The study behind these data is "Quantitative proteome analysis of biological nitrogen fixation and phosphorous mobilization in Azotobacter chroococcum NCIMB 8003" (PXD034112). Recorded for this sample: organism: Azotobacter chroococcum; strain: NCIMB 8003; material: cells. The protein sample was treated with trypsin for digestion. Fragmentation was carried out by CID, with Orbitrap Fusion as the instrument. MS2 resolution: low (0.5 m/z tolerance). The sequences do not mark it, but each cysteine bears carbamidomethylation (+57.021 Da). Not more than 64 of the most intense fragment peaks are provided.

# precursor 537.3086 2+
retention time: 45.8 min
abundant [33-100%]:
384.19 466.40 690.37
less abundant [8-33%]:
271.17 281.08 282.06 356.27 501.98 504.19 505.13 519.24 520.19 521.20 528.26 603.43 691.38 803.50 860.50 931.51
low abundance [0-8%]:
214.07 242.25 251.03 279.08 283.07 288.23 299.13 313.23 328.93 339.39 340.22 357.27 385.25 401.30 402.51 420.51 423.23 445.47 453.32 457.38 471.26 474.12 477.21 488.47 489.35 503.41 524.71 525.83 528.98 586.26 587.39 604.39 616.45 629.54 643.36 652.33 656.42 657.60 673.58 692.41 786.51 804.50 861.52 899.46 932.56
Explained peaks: y(6) at 690.37 | b(5) at 384.19 | y(9)^2 at 466.40 | a(5) at 356.27 | y(6)+i at 691.38 | y(5) at 603.43 | y(8) at 860.50 | prec-H2O^2 at 528.26 | y(7) at 803.50 | b(4) at 271.17 | y(10)^2 at 501.98 | y(9) at 931.51 | b(6) at 471.26 | b(5)+i at 385.25 | y(4) at 488.47 | y(9)+i at 932.56 | y(8)+i at 861.52 | b(10) at 899.46 | y(2) at 288.23 | b(7) at 586.26 | y(5)+i at 604.39 | y(7)+i at 804.50 | b(3) at 214.07 | b(6)-H2O at 453.32 | y(3) at 401.30
Top candidate: AAAGISDSLIR
How sure: 0.99
Modifications: none
Share of listed intensity explained: 62%
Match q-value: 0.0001